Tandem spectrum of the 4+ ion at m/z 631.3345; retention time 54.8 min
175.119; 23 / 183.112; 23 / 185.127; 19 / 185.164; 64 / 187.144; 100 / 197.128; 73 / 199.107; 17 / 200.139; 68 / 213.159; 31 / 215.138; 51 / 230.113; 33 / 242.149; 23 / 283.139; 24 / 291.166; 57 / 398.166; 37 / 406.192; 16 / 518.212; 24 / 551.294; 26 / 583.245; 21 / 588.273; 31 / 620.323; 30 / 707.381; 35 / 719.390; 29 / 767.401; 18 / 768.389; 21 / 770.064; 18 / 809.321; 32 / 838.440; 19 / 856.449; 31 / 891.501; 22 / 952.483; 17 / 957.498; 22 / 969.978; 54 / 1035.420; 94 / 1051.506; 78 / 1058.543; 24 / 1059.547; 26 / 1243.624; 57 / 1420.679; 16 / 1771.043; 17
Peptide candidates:
1. LTAGLKPGQDANLGQTTHVTLDGSK (confidence 90%)
Modified residues: none; Elemental formula: C107H180N32O38; Theoretical neutral mass: 2521.3136 Da; Precursor error: -1.9 ppm; Observed mass: 2521.309 Da; Order not shown by the fragments: L1-T2, A3-K6, P7-L13, G14-Q15, T20-L21, G23-K25
Ion assignments:
175.119; 23 [?] / 183.112; 23 [?] / 185.127; 19 [?] / 185.164; 64 [?] / 187.144; 100 [a2] / 197.128; 73 [b2-H2O] / 199.107; 17 [?] / 200.139; 68 [?] / 213.159; 31 [?] / 215.138; 51 [b2] / 230.113; 33 [internal QT] / 242.149; 23 [internal AGL] / 283.139; 24 [internal PGQ] / 291.166; 57 [y3] / 398.166; 37 [internal PGQD] / 406.192; 16 [y4] / 518.212; 24 [?] / 551.294; 26 [?] / 583.245; 21 [internal PGQDAN] / 588.273; 31 [?] / 620.323; 30 [y6] / 707.381; 35 [?] / 719.390; 29 [y7] / 767.401; 18 [?] / 768.389; 21 [?] / 770.064; 18 [y23+++] / 809.321; 32 [?] / 838.440; 19 [y8-H2O] / 856.449; 31 [y8] / 891.501; 22 [?] / 952.483; 17 [?] / 957.498; 22 [y9] / 969.978; 54 [y19++] / 1035.420; 94 [?] / 1051.506; 78 [?] / 1058.543; 24 [y10] / 1059.547; 26 [y10 iso1] / 1243.624; 57 [y12] / 1420.679; 16 [?] / 1771.043; 17 [?]

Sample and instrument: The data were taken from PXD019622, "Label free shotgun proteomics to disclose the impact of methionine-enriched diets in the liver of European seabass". Material from Dicentrarchus labrax was analysed. Sample conditions: material: liver; time: 85 days of feeding. The sample was digested using trypsin. MS used: Q Exactive.